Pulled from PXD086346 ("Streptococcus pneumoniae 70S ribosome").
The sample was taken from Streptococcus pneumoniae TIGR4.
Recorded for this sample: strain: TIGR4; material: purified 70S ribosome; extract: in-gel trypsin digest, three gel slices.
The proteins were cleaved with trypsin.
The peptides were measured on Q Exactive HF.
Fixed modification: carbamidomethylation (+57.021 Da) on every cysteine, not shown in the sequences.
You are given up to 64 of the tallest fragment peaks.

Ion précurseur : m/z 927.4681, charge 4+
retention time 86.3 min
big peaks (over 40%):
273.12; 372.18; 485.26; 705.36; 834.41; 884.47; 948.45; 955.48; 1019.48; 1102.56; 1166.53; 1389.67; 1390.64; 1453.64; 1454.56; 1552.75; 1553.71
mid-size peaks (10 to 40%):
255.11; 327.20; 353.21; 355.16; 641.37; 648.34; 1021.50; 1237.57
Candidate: VLNSAVANAENNFGLDKANLVVSEAFANEGPTM(ox)KR - 0.60
Observed mass: 3705.843 Da
Peak assignments:
y6 705.36
y9 1019.48
y13 1453.64
NSA internal 273.12
y13-CH4SO 1389.67
NSAV internal 372.18
y8 948.45
y29-NH3(2+) 1553.71
y14 1552.75
b5 485.26
y7 834.41
y10-CH4SO 1102.56
NSA-H2O internal 255.11
y6-CH4SO 641.37
y11 1237.57
y5 648.34
b3 327.20